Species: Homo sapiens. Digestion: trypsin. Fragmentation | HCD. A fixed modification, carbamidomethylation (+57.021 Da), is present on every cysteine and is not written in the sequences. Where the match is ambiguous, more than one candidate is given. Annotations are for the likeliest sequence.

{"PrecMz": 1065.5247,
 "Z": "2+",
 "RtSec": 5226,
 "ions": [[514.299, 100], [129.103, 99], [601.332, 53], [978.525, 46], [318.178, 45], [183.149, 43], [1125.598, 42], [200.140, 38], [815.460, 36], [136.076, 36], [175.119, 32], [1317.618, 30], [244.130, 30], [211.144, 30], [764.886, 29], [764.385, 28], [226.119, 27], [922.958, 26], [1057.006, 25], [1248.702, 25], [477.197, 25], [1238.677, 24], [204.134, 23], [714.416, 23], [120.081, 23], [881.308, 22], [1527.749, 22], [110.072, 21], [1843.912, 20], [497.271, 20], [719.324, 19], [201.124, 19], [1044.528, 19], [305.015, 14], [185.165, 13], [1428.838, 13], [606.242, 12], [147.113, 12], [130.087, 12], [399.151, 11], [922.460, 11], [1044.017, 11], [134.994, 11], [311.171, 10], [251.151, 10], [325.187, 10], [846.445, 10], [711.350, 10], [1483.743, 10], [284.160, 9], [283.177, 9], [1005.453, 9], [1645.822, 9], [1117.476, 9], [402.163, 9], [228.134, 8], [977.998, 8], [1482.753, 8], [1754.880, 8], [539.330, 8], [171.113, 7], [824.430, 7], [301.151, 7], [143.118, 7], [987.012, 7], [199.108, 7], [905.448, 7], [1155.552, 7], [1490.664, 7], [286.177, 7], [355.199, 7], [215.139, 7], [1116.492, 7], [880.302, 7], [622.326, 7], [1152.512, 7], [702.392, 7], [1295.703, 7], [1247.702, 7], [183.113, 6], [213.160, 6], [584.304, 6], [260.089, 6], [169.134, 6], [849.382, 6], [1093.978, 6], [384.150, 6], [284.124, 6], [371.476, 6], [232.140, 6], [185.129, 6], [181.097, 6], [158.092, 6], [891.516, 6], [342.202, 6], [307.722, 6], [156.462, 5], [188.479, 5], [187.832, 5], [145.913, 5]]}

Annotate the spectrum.
y(1) at 147.113, y(2) at 204.134, y(3) at 318.178, y(5) at 514.299, y(6) at 601.332, y(7) at 714.416, y(8) at 815.460, y(9) at 978.525, y(10) at 1125.598, y(11) at 1238.677, y(13) at 1482.753, y(14) at 1645.822, y(16) at 1843.912, y(16)(2+) at 922.460, b(8) at 1005.453, b(9) at 1152.512, y(1)-H2O at 129.103, y(1)-NH3 at 130.087, y(3)-NH3 at 301.151, y(5)-NH3 at 497.271, y(6)-NH3 at 584.304, y(17)-NH3(2+) at 977.998, precursor-NH3(2+) at 1057.006, internal SPV at 284.160, internal PVN at 311.171, internal PTYD at 477.197, internal PTYDE at 606.242, internal PTYDEI at 719.324, imm F at 120.081, imm Y at 136.076

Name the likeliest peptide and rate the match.
1. (+43.01)-DKPTYDEIFYTLSPVNGK (prob. 0.95)